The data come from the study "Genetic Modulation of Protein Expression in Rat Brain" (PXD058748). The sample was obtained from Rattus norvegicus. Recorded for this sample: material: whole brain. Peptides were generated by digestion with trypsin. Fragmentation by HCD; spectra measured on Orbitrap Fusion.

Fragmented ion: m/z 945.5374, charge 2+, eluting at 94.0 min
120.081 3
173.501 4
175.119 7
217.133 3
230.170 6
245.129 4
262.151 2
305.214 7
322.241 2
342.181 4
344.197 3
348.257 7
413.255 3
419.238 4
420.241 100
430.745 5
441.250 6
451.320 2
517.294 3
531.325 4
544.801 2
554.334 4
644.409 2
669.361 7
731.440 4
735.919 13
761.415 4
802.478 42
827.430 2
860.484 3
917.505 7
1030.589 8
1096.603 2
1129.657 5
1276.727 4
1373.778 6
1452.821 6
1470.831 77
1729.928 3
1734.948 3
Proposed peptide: [TMTpro]-DPPFVLDASLGVISR (99%)
Formula: C80[13C]7H141N19[15N]2O25
Measured neutral mass: 1889.060 Da
Stretches of unproven order: G11-I13
Annotation: y1+ = 175.119 | y2+ = 262.151 | y5+ = 531.325 | y6+ = 644.409 | y7+ = 731.440 | y8+ = 802.478 | y9+ = 917.505 | y10+ = 1030.589 | y11+ = 1129.657 | y12+ = 1276.727 | y13+ = 1373.778 | y14+ = 1470.831 | y14++ = 735.919 | b1+ = 420.241 | b2+ = 517.294 | b4+ = 761.415 | b5+ = 860.484 | y14-H2O+ = 1452.821 | int(PF-CO) = 217.133 | int(PF) = 245.129 | int(PPF) = 342.181 | int(PFV) = 344.197 | int(PPFV) = 441.250 | int(PPFVL) = 554.334 | int(PPFVLD) = 669.361 | imm(F) = 120.081 | tag ion = 305.214